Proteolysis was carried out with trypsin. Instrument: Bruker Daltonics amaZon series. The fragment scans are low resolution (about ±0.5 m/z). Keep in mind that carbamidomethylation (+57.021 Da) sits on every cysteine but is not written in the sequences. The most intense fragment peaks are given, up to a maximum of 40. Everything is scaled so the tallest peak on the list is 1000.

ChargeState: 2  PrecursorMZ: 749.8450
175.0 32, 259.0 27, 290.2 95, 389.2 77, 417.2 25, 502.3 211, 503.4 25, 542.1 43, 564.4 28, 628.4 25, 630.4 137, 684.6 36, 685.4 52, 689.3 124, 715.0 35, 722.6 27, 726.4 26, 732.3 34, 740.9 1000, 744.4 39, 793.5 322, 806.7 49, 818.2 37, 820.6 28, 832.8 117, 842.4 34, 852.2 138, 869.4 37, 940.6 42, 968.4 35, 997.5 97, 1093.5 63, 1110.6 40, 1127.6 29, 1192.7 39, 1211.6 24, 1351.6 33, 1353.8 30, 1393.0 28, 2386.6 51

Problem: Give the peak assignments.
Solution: {"y2": 290.2, "y3": 389.2, "y4": 502.3, "y5": 630.4, "y6": 793.5, "y7": 940.6, "y8": 997.5, "y10 2+": 628.4, "b7": 869.4, "b9": 1110.6, "y11-NH3": 1353.8, "b5-NH3": 542.1, "b6-NH3": 689.3, "b7-NH3": 852.2, "b9-NH3": 1093.5, "b10-NH3": 1192.7, "precursor-H2O 2+": 740.9, "y4 isotope": 503.4}

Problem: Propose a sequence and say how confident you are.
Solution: QDEEGFYQIVDR
Confidence: near certain

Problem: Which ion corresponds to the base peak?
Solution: The peak at m/z 740.9 is precursor-H2O 2+: the whole peptide after loss of water.

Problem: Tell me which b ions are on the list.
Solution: b7 and b9.